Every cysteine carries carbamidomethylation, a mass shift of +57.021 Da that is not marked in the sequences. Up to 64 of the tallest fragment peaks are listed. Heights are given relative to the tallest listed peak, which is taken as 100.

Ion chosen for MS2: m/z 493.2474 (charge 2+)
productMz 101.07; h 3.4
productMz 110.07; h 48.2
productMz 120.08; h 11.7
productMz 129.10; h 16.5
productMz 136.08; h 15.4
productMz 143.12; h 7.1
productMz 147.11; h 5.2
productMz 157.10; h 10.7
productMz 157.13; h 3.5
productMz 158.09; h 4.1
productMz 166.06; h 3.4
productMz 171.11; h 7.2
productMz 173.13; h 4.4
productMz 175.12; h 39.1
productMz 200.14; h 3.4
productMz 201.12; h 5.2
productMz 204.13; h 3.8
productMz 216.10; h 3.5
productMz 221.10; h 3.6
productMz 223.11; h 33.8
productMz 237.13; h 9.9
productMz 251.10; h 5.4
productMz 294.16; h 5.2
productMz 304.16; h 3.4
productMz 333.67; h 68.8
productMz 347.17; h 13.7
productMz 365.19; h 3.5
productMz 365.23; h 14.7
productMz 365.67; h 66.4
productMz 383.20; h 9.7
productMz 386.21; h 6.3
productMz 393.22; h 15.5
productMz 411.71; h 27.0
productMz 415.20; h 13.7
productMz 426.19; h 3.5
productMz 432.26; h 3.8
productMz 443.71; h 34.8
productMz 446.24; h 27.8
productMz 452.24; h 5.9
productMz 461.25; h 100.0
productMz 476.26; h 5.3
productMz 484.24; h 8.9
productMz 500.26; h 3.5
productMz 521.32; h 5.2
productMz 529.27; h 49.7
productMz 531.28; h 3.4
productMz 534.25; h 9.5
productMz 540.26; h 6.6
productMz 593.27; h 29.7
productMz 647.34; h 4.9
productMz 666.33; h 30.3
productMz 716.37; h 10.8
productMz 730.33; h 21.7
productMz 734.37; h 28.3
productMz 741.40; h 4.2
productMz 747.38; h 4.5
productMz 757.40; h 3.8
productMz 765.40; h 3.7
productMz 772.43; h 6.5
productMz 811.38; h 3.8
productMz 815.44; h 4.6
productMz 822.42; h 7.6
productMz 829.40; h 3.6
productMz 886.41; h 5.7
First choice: VGVHM(ox)VGDR
Probability: 99%
Mods: oxidation on M5
Precursor error: -0.9 ppm
Intensity explained: 74%
Bonds covered: 7 of 8
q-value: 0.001
Protein: Dihydrolipoyl dehydrogenase (lpdA, D6AXU6)
Taxon: Streptomyces albidoflavus
Peptide ends: one end was not made by the enzyme
Marked peaks: 175.12 y1 +R, 347.17 y3 +GD, 446.24 y4 +V, 593.27 y5 +M(ox), 730.33 y6 +H, 365.67 y6²⁺, 829.40 y7 +V, 415.20 y7²⁺, 443.71 y8²⁺ +G, 157.10 b2 +VG, 393.22 b4 +VH, 540.26 b5 +M(ox), 811.38 b8 +VGD, 158.09 y1-NH3, 529.27 y5-CH4SO, 666.33 y6-CH4SO, 333.67 y6-CH4SO²⁺, 765.40 y7-CH4SO, 383.20 y7-CH4SO²⁺, 822.42 y8-CH4SO, 411.71 y8-CH4SO²⁺, 476.26 b5-CH4SO, 747.38 b8-CH4SO, 129.10 a2, 365.23 a4, 461.25 parent-CH4SO²⁺, 484.24 parent-H2O²⁺, 294.16 internal-GVH, 110.07 imm(H)

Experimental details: Proteins were subjected to digestion with trypsin. Fragmentation: HCD; instrument: Orbitrap Exploris 480.